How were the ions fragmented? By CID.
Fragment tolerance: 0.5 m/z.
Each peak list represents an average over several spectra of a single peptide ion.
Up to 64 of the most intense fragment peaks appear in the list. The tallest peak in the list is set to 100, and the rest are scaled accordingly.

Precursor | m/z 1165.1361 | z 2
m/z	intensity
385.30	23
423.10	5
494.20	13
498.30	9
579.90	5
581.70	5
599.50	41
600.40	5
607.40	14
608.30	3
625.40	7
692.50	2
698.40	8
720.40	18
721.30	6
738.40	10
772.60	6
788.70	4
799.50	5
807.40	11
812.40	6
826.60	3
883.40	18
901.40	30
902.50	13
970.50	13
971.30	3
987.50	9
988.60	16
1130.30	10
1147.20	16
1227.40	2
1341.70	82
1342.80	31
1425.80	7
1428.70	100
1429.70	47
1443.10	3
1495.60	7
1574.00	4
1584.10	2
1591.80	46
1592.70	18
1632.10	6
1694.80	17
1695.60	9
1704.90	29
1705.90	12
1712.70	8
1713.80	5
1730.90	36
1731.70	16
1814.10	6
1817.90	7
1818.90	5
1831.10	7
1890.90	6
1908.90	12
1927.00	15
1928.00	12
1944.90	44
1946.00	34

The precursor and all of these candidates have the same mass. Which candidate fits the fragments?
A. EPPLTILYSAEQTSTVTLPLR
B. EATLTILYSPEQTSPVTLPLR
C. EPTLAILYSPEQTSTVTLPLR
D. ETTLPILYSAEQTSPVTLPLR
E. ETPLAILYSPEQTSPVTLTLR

Option C.

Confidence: firm
Peak assignments:
385.30	y3+
423.10	b4-H2O+
494.20	b5-H2O+
498.30	y4+
599.50	y5+
600.40	y5+ isotope
607.40	b6-H2O+
608.30	b6-H2O+ isotope
625.40	b6+
698.40	y6+
720.40	b7-H2O+
721.30	b7-H2O+ isotope
738.40	b7+
799.50	y7+
883.40	b8-H2O+
901.40	b8+
902.50	b8+ isotope
970.50	b9-H2O+ or y9-NH3+
987.50	y9+
988.60	b9+
1227.40	y11-NH3+
1341.70	y12+
1342.80	y12+ isotope
1425.80	b13-H2O+
1428.70	y13+
1429.70	y13+ isotope
1574.00	y14-H2O+
1591.80	y14+
1592.70	y14+ isotope
1704.90	y15+
1705.90	y15+ isotope
1712.70	b16-H2O+
1730.90	b16+
1814.10	b17-H2O+
1817.90	y16+
1818.90	y16+ isotope
1927.00	b18-H2O+
1944.90	b18+
1946.00	b18+ isotope